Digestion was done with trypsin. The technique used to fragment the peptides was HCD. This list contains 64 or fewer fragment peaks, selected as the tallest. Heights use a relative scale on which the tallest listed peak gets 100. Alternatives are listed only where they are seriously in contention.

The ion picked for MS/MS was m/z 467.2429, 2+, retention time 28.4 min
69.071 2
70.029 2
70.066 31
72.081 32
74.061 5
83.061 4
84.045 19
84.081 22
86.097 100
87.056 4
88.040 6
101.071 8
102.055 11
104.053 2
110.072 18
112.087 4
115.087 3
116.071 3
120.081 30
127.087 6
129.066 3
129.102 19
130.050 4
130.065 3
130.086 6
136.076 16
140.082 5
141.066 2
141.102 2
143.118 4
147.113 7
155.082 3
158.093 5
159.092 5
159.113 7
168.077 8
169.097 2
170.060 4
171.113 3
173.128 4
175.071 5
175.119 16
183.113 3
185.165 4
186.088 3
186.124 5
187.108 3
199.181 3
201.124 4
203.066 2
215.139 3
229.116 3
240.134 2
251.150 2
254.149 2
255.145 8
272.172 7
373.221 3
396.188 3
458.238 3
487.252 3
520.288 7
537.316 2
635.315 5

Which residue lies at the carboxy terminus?
Arginine (R).

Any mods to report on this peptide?
Modifications to report: none.

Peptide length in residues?
It has 8 residues.

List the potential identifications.
  QGLDFTPR (99%)

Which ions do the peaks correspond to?
ion	m/z
y1	175.119
y2	272.172
y3	373.221
y4	520.288
y5	635.315
b2	186.088
y2-17	255.145
b2-18	168.077
b4-18	396.188
a1	101.071
a2	158.093
precursor-18^2	458.238
internal GL-28	143.118
internal GL	171.113
internal LD-28	201.124
internal LD	229.116
imm P	70.066
imm T	74.061
imm Q-17	84.045
imm L/I	86.097
imm D	88.040
imm R-17	112.087
imm F	120.081

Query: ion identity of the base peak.
m/z 86.097 is identified as imm L/I, representing the immonium ion of leucine or isoleucine.

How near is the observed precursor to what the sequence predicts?
Error -0.4 ppm vs. calculated m/z 467.2431.

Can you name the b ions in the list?
b2.